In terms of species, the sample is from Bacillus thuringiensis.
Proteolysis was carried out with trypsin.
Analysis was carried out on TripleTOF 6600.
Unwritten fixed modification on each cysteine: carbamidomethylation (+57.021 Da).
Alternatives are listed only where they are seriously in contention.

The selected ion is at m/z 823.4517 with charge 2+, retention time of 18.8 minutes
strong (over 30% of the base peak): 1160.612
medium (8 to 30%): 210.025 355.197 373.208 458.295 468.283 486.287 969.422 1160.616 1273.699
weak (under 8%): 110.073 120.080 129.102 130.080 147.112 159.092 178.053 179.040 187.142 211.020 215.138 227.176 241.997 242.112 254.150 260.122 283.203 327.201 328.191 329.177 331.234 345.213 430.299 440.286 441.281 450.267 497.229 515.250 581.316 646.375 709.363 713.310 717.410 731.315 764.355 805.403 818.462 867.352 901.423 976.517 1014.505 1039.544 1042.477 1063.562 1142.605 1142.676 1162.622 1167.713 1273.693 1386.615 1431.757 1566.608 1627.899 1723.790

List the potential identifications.
LTGTLPSGTTATDVALK - 0.99

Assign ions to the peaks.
[(129.102, "y1-H2O"), (147.112, "y1"), (187.142, "a2"), (215.138, "b2"), (242.112, "internal PSG"), (254.150, "b3-H2O"), (260.122, "internal TGT"), (331.234, "y3"), (345.213, "a4"), (355.197, "b4-H2O"), (373.208, "b4"), (430.299, "y4"), (458.295, "a5"), (468.283, "b5-H2O"), (486.287, "b5"), (646.375, "y6"), (717.410, "y7"), (818.462, "y8"), (976.517, "y10"), (1063.562, "y11"), (1142.605, "y12-H2O"), (1160.616, "y12"), (1273.699, "y13"), (1431.757, "y15")]

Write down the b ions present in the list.
b2, b4 and b5.